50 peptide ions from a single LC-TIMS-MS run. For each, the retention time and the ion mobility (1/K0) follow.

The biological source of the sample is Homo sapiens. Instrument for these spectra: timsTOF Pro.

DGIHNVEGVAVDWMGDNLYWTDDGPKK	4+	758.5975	85.0	0.970
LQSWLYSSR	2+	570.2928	48.2	0.908
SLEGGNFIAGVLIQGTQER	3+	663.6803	83.5	0.975
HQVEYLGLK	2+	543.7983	33.8	0.915
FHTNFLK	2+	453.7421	32.7	0.818
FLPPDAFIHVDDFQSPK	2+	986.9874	77.4	1.209
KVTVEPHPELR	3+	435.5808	24.6	0.802
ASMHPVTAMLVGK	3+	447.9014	45.0	0.803
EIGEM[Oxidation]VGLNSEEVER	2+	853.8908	47.1	1.057
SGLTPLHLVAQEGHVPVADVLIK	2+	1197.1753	77.8	1.329
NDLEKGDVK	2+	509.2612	12.6	0.832
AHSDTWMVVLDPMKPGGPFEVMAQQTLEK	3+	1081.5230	95.3	1.130
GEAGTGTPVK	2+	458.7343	12.2	0.781
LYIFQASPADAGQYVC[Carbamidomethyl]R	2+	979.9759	70.5	1.187
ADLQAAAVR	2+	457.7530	27.0	0.812
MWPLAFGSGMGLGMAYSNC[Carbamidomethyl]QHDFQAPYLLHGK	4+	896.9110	93.1	1.087
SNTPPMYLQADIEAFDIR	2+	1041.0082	89.4	1.192
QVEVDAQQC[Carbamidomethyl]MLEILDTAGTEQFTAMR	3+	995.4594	101.6	1.161
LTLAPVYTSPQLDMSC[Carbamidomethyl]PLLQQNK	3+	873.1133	87.2	0.984
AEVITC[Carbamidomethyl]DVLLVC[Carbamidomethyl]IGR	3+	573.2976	82.4	0.838
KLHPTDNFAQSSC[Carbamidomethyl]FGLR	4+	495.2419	44.5	0.825
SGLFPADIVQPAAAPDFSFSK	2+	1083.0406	92.9	1.230
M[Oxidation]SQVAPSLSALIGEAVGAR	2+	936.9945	90.9	1.155
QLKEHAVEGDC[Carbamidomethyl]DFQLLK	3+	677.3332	46.3	0.904
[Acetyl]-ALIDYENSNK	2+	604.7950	37.7	0.905
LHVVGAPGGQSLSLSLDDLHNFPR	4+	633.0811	74.2	0.917
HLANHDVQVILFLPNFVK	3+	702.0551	82.5	0.954
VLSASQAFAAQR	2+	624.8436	40.0	0.939
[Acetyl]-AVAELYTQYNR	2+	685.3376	69.5	1.000
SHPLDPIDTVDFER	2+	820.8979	59.2	1.059
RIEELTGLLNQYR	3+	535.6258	63.5	0.859
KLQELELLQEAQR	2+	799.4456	56.0	1.069
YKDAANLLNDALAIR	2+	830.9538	70.5	1.083
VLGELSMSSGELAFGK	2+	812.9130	72.4	1.087
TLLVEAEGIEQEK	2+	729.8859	55.1	1.012
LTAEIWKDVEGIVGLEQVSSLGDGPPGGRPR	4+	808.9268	95.9	0.921
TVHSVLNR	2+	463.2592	12.8	0.822
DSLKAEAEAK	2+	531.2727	15.6	0.889
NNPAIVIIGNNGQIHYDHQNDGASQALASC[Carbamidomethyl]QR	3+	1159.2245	55.6	1.141
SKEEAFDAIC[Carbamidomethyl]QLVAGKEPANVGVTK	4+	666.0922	71.5	0.922
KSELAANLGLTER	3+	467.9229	41.9	0.788
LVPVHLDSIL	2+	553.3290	78.1	0.897
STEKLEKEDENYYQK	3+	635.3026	23.3	0.879
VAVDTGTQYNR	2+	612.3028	26.6	0.893
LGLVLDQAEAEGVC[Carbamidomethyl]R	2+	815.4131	61.3	1.077
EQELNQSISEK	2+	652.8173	27.2	0.939
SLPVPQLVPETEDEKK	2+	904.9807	57.3	1.109
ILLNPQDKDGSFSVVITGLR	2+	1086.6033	77.9	1.266
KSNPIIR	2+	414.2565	4.1	0.775
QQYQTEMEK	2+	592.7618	20.5	0.934